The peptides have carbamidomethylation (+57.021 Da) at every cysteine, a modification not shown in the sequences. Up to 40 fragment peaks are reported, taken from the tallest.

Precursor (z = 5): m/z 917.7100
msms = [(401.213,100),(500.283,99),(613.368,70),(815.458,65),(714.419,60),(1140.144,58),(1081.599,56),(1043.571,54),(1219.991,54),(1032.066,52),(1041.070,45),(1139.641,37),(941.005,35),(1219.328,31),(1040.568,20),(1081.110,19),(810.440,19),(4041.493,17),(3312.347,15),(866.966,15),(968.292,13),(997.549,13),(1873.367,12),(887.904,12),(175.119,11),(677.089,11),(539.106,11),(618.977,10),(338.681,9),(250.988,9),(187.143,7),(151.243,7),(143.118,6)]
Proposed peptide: (+42.01)-IEDWVFRVPHVAIFLSVVICKGFLILCSSLDLTTLVPER (toss-up)
Precursor neutral mass: 4583.514 Da
Fragment annotation: y1 at 175.119, y3 at 401.213, y4 at 500.283, y5 at 613.368, y6 at 714.419, y7 at 815.458, y9 at 1043.571, y19++ at 1081.599, y10-NH3 at 1139.641

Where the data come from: Source organism: Homo sapiens. Ion dissociation was performed by HCD.